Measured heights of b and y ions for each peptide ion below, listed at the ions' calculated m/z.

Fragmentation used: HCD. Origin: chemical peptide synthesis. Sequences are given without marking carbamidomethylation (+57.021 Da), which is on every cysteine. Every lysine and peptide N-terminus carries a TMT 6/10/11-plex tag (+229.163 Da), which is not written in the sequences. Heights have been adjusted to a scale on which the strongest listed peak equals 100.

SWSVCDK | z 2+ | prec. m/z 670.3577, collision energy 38
317.202  61 <b1>,
376.276  100 <y1>,
491.303  15 <y2>,
503.282  26 <b2>,
590.314  45 <b3>,
651.333  40 <y3>,
689.382  19 <b4>,
750.402  18 <y4>,
837.434  26 <y5>,
849.413  8 <b5>,
964.440  27 <b6>,
1023.513  15 <y6>

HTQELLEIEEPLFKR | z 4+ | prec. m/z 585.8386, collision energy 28
175.119  5 <y1>,
184.118  2 <b1++>,
234.642  2 <b2++>,
298.671  26 <b3++>,
363.193  100 <b4++>,
367.229  15 <b1>,
419.735  53 <b5++>,
445.295  30 <y5++>,
468.277  11 <b2>,
476.277  7 <b6++>,
509.816  20 <y6++>,
540.798  9 <b7++>,
574.337  39 <y7++>,
596.335  10 <b3>,
597.340  4 <b8++>,
630.879  60 <y8++>,
695.401  94 <y9++>,
725.378  41 <b4>,
726.383  19 <b10++>,
751.943  67 <y10++>,
808.485  15 <y11++>,
838.462  23 <b5>,
873.006  9 <y12++>,
889.582  7 <y5>,
951.546  5 <b6>,
1018.625  2 <y6>,
1080.589  4 <b7>,
1147.667  3 <y7>

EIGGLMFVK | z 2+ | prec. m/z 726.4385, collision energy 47
359.213  100 <b1>,
376.276  42 <y1>,
472.297  16 <b2>,
475.344  15 <y2>,
529.318  14 <b3>,
586.340  38 <b4>,
622.413  9 <y3>,
699.424  25 <b5>,
753.453  4 <y4>,
830.464  12 <b6>,
977.533  3 <b7>,
980.580  1 <y7>

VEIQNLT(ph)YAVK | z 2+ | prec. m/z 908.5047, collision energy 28
329.239  44 <b1>,
376.276  100 <y1>,
458.281  59 <b2>,
475.344  44 <y2>,
546.381  38 <y3>,
571.365  38 <b3>,
699.424  34 <b4>,
709.445  73 <y4>,
813.467  31 <b5>,
890.459  6 <y5>,
926.551  26 <b6>,
1003.543  2 <y6>,
1117.586  4 <y7>,
1341.665  4 <b9>,
1358.728  3 <y9>,
1440.734  5 <b10>

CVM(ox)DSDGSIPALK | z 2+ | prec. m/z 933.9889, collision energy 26
376.276  41 <y1>,
390.201  15 <b1>,
489.269  14 <b2>,
489.360  13 <y2>,
560.397  3 <y3>,
636.305  5 <b3>,
657.450  100 <y4>,
751.332  29 <b4>,
770.534  8 <y5>,
838.364  4 <b5>,
857.566  3 <y6>,
914.587  55 <y7>,
953.391  37 <b6>,
1010.412  2 <b7>,
1029.614  5 <y8>,
1097.444  14 <b8>,
1116.646  32 <y9>,
1210.528  34 <b9>,
1231.673  7 <y10>,
1477.777  3 <y12>,
1491.702  11 <b12>

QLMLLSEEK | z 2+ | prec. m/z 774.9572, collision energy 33
358.229  100 <b1>,
376.276  68 <y1>,
471.313  72 <b2>,
505.318  24 <y2>,
602.353  100 <b3>,
715.437  92 <b4>,
721.393  100 <y4>,
828.521  60 <b5>,
834.477  72 <y5>,
915.553  20 <b6>,
947.561  72 <y6>,
1044.596  20 <b7>,
1078.602  72 <y7>,
1173.639  24 <b8>,
1191.686  76 <y8>

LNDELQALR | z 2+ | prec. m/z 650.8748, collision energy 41
175.119  100 <y1>,
288.203  7 <y2>,
343.254  20 <b1>,
359.240  10 <y3>,
457.297  10 <b2>,
487.299  6 <y4>,
572.324  59 <b3>,
600.383  24 <y5>,
701.367  85 <b4>,
729.425  46 <y6>,
814.451  37 <b5>,
844.452  6 <y7>,
942.509  29 <b6>,
958.495  16 <y8>,
1013.547  11 <b7>

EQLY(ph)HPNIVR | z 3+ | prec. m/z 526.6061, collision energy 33
175.119  17 <y1>,
274.187  6 <y2>,
299.687  30 <y5++>,
359.213  8 <b1>,
368.217  11 <y6++>,
387.271  6 <y3>,
487.271  14 <b2>,
489.731  5 <y7++>,
490.726  33 <b5++>,
501.314  12 <y4>,
546.273  1 <y8++>,
596.273  12 <b7++>,
598.367  100 <y5>,
600.355  32 <b3>,
610.303  2 <y9++>,
652.816  10 <b8++>,
702.350  6 <b9++>,
735.426  9 <y6>,
843.385  32 <b4>,
978.456  2 <y7>,
980.444  12 <b5>

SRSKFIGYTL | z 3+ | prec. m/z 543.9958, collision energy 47
132.102  100 <y1>,
233.150  69 <y2>,
237.155  22 <b2++>,
280.671  10 <b3++>,
317.202  20 <b1>,
459.300  20 <b4++>,
473.303  18 <b2>,
532.834  45 <b5++>,
560.335  39 <b3>,
589.377  24 <b6++>,
617.887  61 <b7++>,
657.393  10 <y9++>

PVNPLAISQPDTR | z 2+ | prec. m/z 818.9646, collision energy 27
175.119  5 <y1>,
276.167  100 <y2>,
426.291  18 <b2>,
488.246  7 <y4>,
540.334  28 <b3>,
616.305  2 <y5>,
637.387  2 <b4>,
703.337  7 <y6>,
750.471  7 <b5>,
816.421  6 <y7>,
821.508  11 <b6>,
887.458  4 <y8>,
934.592  10 <b7>,
1000.542  2 <y9>,
1021.624  4 <b8>,
1097.595  17 <y10>,
1149.683  8 <b9>,
1211.638  9 <y11>,
1310.706  2 <y12>,
1361.763  25 <b11>,
1462.810  2 <b12>

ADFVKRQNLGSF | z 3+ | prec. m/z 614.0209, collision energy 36
166.086  40 <y1>,
253.118  20 <y2>,
416.234  100 <b2>,
510.318  40 <b5++>,
563.303  20 <b3>,
712.914  100 <y10++>,
770.428  20 <y11++>